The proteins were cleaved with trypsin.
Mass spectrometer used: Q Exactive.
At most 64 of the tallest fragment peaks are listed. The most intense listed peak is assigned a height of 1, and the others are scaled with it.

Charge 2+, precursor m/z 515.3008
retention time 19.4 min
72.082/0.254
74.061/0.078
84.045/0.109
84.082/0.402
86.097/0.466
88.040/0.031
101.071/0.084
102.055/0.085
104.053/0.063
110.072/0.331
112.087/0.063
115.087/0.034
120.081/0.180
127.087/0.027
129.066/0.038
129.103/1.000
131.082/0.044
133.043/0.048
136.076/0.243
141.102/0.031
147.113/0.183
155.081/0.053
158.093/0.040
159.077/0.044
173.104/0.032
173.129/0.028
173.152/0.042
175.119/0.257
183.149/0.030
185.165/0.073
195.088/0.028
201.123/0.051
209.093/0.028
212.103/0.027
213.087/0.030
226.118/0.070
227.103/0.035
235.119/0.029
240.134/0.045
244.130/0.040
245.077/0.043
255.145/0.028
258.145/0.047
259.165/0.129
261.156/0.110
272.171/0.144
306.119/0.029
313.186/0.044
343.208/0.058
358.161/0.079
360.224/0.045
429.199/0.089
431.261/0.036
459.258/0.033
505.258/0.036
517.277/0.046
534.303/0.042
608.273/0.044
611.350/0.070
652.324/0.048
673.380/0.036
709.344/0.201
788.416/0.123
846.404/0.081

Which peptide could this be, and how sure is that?
LKDELAVNK
ID confidence: 99%
Other contenders: none close

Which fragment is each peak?
72.08 (V immonium), 84.05 (E-H2O immonium), 84.08 (K-NH3 immonium), 86.10 (L/I immonium), 88.04 (D immonium), 102.06 (E immonium), 129.10 (y1-H2O), 147.11 (y1), 235.12 (b4-NH3++), 244.13 (y2-NH3), 261.16 (y2), 358.16 (int DEL), 360.22 (y3), 429.20 (int DELA), 431.26 (y4), 788.42 (y7)